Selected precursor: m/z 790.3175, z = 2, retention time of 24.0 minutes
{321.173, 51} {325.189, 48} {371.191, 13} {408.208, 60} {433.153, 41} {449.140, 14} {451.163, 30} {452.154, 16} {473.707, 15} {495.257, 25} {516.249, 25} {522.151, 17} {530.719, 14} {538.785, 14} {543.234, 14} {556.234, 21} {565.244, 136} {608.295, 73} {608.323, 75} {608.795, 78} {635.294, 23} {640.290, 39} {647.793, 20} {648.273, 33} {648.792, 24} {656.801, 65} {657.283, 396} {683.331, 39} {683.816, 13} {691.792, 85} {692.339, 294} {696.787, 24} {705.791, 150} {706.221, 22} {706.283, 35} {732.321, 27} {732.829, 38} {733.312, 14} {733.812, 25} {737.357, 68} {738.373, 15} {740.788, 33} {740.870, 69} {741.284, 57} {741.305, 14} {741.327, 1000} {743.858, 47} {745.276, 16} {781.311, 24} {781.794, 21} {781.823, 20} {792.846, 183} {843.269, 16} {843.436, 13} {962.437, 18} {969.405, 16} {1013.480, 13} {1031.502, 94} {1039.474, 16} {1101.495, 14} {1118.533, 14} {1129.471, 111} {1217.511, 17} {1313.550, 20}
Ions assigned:
- y3, 321.173
- y4, 408.208
- b4-H2O, 433.153
- int(S(ph)PSP), 449.140
- b4, 451.163
- y10-H3PO4²⁺, 516.249
- y10-H2O²⁺, 556.234
- y10²⁺, 565.244
- y12-H3PO4²⁺, 608.295
- y6, 608.323
- y12-H3PO4²⁺ 13C, 608.795
- y12-H2O²⁺, 648.273
- y12²⁺, 657.283
- y13-H3PO4²⁺, 691.792
- y7, 737.357
- y13²⁺, 740.788
- y13²⁺ 13C, 741.284
- p-H3PO4²⁺, 741.327
- p-H2O²⁺, 781.311
- p-NH3²⁺, 781.794
- b7, 843.269
- y10-H3PO4, 1031.502
- y11-H3PO4, 1118.533
- y10, 1129.471
- y12, 1313.550
Rank 1: VS(ph)PSPS(ph)QESLSSSK, high
Modified residues: phosphorylation on S2 and phosphorylation on S6
Chemical formula: C58H100N16O31P2
Theoretical neutral mass: 1578.6216 Da
Bond coverage: 7 of 13
Protein: WD repeat-containing protein 44 (WDR44, Q5JSH3)
Species: Homo sapiens
Neutral mass: 1578.620 Da
Residues whose order the peaks leave open: P3-S4, P5-Q7, S9-L10, S12-K14

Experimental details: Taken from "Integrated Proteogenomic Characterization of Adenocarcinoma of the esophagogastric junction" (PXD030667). Source species: Homo sapiens. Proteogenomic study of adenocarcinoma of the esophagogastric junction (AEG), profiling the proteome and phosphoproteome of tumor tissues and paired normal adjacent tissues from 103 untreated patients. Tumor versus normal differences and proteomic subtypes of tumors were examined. The protease here was trypsin. For these measurements the instrument was autoflex.